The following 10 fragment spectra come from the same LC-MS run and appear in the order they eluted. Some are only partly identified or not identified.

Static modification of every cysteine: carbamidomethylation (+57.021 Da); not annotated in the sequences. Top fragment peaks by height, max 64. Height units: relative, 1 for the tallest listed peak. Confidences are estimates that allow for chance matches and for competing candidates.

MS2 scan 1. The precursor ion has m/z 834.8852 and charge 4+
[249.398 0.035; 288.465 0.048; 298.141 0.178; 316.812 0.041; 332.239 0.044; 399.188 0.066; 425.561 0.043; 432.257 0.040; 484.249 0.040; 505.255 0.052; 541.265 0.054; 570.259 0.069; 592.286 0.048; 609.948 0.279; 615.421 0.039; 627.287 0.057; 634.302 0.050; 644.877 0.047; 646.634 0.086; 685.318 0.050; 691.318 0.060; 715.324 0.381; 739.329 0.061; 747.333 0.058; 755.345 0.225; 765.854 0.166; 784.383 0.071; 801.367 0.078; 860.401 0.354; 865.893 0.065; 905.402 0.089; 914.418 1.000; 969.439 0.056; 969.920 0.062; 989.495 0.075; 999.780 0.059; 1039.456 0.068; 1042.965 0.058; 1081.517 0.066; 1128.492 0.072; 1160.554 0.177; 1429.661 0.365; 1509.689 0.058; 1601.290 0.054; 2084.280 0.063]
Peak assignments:
298.14	internal PAE
399.19	internal PEAT
505.26	y4
541.27	b5
609.95	y17^3+
627.29	b12^2+
634.30	y5
685.32	internal PQESKD
691.32	b14^2+
715.32	y13^2+
755.35	b15^2+
765.85	y14^2+
784.38	b7
801.37	y15^2+
860.40	y7
865.89	y16^2+
905.40	y17-18^2+
914.42	y17^2+
969.44	y18-18^2+
969.92	y18-17^2+
1081.52	b10
1128.49	y22^2+
1160.55	y10
1429.66	y13
1509.69	b15
Proposed peptide: VPQESKDPAEGN(deam)GAQPEATPGDGDKPEETQEK
Est. probability: 0.85
Also possible: other (0.15)
Formula: C137H214N38O59 | Matched intensity: 79% | From protein: Neutral alpha-glucosidase AB (Ganab, Q8BHN3) | Organism: Mus musculus

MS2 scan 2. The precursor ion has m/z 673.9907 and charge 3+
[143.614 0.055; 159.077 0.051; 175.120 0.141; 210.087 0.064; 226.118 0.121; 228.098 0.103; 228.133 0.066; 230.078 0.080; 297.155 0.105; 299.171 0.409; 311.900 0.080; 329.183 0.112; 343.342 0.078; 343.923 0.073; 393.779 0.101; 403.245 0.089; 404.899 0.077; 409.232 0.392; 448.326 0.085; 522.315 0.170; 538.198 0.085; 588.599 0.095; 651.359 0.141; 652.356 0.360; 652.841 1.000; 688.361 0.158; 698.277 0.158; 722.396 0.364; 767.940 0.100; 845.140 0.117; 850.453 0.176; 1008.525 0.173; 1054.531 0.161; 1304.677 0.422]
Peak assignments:
159.08	internal GT
175.12	y1
226.12	internal APG
230.08	internal GGD
297.16	internal AAPG
409.23	y3
522.32	y4
651.36	y5
652.84	y13^2+
688.36	y14^2+
698.28	b9-18
722.40	y6
850.45	y7
1008.53	y9
1304.68	y13
Proposed peptide: DGTGGDAAAPGAAGTQAELPHR
Est. probability: 0.90
Also possible: none in contention
Formula: C82H130N28O32 | Matched intensity: 61% | From protein: Protein ERGIC-53 (Lman1, Q9D0F3) | Organism: Mus musculus | Cleavage: one end was not made by the enzyme

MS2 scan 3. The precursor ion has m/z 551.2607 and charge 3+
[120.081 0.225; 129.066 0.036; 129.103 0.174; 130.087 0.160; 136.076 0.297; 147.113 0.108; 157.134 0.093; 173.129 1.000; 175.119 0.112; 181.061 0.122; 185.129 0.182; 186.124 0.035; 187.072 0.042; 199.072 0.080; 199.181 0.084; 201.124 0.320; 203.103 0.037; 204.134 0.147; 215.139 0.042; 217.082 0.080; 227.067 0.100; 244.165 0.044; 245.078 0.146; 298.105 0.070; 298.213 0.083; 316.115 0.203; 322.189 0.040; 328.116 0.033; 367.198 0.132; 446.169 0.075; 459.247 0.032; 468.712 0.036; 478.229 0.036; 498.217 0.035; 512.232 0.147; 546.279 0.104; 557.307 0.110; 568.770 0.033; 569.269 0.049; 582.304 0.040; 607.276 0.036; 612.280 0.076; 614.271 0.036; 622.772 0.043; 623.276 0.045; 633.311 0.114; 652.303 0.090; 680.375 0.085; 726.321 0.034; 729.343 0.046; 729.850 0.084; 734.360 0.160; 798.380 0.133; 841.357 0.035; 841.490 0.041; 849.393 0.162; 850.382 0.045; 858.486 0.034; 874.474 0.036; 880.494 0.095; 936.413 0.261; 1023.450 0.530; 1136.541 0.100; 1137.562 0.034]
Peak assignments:
120.08	immonium F
157.13	internal AL-28
173.13	a2
175.12	y1
185.13	internal AL
187.07	internal DA
199.07	internal DT-18
201.12	b2
217.08	internal DT
227.07	internal ED-18
245.08	internal ED
298.11	internal EDA-18
316.12	internal EDA
322.19	y2
459.25	y3
468.71	y8^2+
498.22	b5-18
512.23	y9^2+
546.28	y4
568.77	y10^2+
633.31	y5
726.32	y13^2+
734.36	y6
849.39	y7
936.41	y8
1023.45	y9
1136.54	y10
Proposed peptide: SLEDALSSDTSSHFR
Est. probability: 0.75
Also possible: other (0.25)

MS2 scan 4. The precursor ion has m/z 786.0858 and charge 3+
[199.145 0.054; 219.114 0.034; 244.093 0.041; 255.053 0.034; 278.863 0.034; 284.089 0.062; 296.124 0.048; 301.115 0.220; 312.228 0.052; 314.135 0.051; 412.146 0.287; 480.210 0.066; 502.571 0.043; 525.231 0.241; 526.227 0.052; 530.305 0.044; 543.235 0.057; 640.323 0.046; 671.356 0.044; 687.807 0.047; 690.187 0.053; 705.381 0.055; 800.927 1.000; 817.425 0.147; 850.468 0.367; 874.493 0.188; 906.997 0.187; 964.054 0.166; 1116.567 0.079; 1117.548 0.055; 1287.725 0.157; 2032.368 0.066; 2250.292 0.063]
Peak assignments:
244.09	internal DQ
284.09	b3-18
296.12	internal PSE-18
301.12	internal GDQ
314.14	internal PSE
412.15	b4-18
525.23	b5-18
543.24	b5
800.93	y15^2+
850.47	y16^2+
874.49	y8
907.00	y17^2+
1287.73	y12
Proposed peptide: EGDQLIVPSEPTKSPESVTLTK as its M+1 isotope
Est. probability: 0.60
Also possible: other (0.40)

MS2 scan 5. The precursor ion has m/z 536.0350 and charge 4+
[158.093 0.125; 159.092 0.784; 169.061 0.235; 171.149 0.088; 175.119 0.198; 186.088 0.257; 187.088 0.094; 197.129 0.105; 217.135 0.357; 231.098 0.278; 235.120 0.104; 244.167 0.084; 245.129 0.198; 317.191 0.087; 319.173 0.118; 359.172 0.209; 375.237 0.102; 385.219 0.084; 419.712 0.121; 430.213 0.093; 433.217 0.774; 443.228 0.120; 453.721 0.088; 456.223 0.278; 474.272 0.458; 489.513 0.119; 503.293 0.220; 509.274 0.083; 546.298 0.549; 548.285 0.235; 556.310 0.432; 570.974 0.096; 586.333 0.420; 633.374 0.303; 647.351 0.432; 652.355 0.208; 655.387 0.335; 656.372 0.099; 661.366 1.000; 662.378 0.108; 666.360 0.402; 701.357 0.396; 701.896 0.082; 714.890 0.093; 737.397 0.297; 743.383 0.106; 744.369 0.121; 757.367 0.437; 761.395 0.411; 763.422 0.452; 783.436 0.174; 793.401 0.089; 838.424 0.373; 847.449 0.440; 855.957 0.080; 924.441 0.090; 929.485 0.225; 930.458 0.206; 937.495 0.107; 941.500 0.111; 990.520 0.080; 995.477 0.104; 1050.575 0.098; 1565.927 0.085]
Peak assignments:
158.09	a2
169.06	b2-17
175.12	y1
186.09	b2
359.17	internal NPF
419.71	y8^2+
430.21	b4
489.51	y18^4+
509.27	y14^3+
570.97	y16^3+
586.33	y6
652.36	y18^3+
701.36	y7
714.89	y13^2+
763.42	y14^2+
838.42	y8
847.45	y16-17^2+
855.96	y16^2+
929.49	y17^2+
937.50	y9
1050.58	y10
Proposed peptide: ANPFNAPHLQLVHDGLSGPR as its M+1 isotope
Est. probability: 0.99
Also possible: none in contention
Formula: C95H146N30O27 | Matched intensity: 29% | From protein: Solute carrier family 25 member 3 (Slc25a3, Q8VEM8) | Organism: Mus musculus

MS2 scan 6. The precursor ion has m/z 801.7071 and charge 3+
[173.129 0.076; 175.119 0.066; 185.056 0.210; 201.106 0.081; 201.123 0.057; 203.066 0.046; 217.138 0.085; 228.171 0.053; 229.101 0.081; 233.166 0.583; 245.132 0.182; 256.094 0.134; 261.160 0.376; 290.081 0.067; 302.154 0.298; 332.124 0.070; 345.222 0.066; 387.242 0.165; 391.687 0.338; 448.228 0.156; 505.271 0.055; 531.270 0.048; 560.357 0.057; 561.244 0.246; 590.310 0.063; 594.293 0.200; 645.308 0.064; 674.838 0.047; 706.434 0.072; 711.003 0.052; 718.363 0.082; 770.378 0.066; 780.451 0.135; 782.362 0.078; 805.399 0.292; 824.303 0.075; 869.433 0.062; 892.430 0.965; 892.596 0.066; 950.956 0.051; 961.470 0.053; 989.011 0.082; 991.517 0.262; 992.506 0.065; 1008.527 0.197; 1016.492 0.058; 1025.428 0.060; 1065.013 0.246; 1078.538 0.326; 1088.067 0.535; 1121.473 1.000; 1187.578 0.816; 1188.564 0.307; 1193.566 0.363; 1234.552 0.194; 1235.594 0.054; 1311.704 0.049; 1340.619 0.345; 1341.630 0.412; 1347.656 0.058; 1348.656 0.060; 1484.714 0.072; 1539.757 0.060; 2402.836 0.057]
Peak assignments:
175.12	y1
185.06	b2-18
203.07	b2
256.09	b3-18
560.36	internal PVHLI
561.24	y9^2+
645.31	internal PMYGPV
824.30	y6
869.43	y15^2+
950.96	y16^2+
1016.49	y17^2+
1065.01	y18^2+
1121.47	y9
1234.55	y10
1347.66	y11
1348.66	y11 isotope
1484.71	y12
Proposed peptide: DSAPMYGPVHLIPSLCCEEAR as its M+1 isotope
Est. probability: 0.99
Also possible: none in contention
Formula: C102H160N28O33S3 | Matched intensity: 23% | From protein: Tumor necrosis factor receptor superfamily member 19 (Tnfrsf19, Q9JLL3) | Organism: Mus musculus

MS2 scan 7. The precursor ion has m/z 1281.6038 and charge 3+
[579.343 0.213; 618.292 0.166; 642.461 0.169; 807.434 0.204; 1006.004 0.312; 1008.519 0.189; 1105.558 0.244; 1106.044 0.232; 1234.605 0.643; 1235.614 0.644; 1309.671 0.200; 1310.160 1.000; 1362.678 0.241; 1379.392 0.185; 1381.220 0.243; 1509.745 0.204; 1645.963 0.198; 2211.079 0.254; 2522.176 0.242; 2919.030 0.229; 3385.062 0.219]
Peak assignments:
579.34	y5
807.43	y7
1006.00	y18^2+
1008.52	y9
1234.61	y11
1235.61	y11 isotope
1309.67	y25^2+
1362.68	y12
1509.75	y13
Proposed peptide: GYEWDAGDADAAPLGAAPTPGIFSFQPESNPMPAVHR as its M+3 isotope
Est. probability: 0.60
Also possible: other (0.40)

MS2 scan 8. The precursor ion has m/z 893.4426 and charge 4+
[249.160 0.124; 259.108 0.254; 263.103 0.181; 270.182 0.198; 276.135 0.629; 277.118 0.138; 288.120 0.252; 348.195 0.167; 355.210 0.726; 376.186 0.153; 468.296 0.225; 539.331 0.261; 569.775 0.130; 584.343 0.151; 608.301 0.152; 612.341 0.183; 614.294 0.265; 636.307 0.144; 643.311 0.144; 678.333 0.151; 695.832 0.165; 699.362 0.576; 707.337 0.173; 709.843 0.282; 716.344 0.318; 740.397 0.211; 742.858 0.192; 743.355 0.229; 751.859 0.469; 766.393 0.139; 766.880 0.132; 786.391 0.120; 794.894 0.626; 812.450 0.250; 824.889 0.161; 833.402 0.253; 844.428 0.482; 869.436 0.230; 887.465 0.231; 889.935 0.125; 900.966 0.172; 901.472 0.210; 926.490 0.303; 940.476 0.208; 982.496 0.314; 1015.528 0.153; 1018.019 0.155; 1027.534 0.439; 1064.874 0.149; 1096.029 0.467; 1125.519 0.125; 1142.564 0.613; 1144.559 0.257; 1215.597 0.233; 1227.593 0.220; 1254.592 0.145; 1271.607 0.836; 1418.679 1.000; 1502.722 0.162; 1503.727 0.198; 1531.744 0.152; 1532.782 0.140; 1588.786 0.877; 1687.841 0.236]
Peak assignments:
276.14	internal GFA
636.31	y11^2+
709.84	y12^2+
766.39	y13^2+
786.39	y14-17^2+
794.89	y14^2+
1254.59	y11-17
1271.61	y11
1418.68	y12
1531.74	y13
1588.79	y14
Proposed peptide: LFQ(deam)FIGRAVEDTEAQGFAGLFAAYTDHPPPFR as its M+1 isotope
Est. probability: 0.20
Also possible: LFQFIGRAVEDTEAQGFAGLFAAYTDHPPPFR as its M+2 isotope (0.20); LFQFIGRAVEDTEAQ(deam)GFAGLFAAYTDHPPPFR as its M+1 isotope (0.15); other (0.45)
Deamidation and a 13C precursor both add about 1 Da.

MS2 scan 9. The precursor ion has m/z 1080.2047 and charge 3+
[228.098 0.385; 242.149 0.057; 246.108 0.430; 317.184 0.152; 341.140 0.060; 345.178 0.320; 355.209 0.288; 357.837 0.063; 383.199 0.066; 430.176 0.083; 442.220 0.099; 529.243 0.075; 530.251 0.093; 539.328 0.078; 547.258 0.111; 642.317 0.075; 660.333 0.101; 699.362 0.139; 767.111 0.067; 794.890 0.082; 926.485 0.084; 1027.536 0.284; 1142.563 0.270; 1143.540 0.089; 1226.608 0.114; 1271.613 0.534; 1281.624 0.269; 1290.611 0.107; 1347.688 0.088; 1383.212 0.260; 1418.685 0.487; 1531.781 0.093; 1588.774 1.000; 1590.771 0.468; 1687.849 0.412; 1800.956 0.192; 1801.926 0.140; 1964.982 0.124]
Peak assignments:
228.10	b3-18
242.15	internal LQ
246.11	b3
317.18	a4
345.18	b4
355.21	y3
529.24	b6-18
539.33	y5
547.26	b6
642.32	b7-18
660.33	b7
699.36	y6
794.89	y14^2+
926.49	y8
1027.54	y9
1142.56	y10
1271.61	y11
1281.62	y23-17^2+
1418.69	y12
1531.78	y13
1588.77	y14
1687.85	y15
1800.96	y16
Proposed peptide: SSAVMALQEASEAYLVGLFEDTNLCAIHAK
Est. probability: 0.99
Also possible: none in contention
Formula: C141H224N36O47S2 | Matched intensity: 76% | Cleavage: one end was not made by the enzyme

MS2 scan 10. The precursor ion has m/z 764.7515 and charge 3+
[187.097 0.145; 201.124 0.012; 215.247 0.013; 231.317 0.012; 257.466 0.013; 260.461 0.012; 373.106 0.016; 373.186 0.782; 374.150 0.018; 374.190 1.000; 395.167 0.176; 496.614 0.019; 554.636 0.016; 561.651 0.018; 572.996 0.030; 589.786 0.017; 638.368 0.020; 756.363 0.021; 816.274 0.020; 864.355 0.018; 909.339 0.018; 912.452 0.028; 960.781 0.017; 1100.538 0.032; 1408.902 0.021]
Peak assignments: no ion series assigned
Proposed peptide: no confident match

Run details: Organism(s): Mus musculus. Recorded for this sample: strain: EL4; tumor type: T cell lymphoma; extract: membrane-enriched fraction. The digesting enzyme was trypsin. Mass spectrometer: Q Exactive. Fragmentation method: HCD.